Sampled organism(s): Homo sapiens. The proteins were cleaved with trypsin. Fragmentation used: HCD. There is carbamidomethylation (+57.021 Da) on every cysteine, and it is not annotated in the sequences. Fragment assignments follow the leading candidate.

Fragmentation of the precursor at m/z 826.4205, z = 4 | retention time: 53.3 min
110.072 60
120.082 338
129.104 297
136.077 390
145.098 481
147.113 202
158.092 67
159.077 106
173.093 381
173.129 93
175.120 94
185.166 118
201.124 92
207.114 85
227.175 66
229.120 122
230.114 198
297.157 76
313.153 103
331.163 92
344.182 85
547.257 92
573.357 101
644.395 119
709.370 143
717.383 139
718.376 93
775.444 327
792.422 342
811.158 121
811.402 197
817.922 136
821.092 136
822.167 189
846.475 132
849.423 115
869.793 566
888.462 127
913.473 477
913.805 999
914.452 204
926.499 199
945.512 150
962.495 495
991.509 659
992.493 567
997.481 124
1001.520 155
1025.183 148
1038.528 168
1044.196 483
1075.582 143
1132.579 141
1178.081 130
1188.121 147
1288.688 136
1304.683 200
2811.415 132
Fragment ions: 913.805 is y23(3+) M+1, 991.509 is y25(3+), 869.793 is y22(3+), 962.495 is y24(3+), 1044.196 is y27(3+), 145.098 is a2, 913.473 is y23(3+), 136.077 is Y immonium, 173.093 is b2, 792.422 is y20(3+), 120.082 is F immonium, 129.104 is y1-H2O, 147.113 is y1, 230.114 is b3, 822.167 is parent-NH3(4+), 1025.183 is y26(3+), 229.120 is internal-EV, 159.077 is internal-GT, 313.153 is b4-H2O, 173.129 is internal-VT-CO, 547.257 is b6-H2O, 201.124 is internal-VT, 331.163 is b4, 227.175 is internal-IL
Rank 1: TAGTSFMMTPYVVTRYYRAPEVILGMGYK (good)
Molecular formula: C151H232N36O41S3
Share of listed intensity explained: 59%
Bond coverage: 8 of 28
Observed mass: 3301.653 Da
Order taken from the database: T1-A2, M8-T9, P10-Y28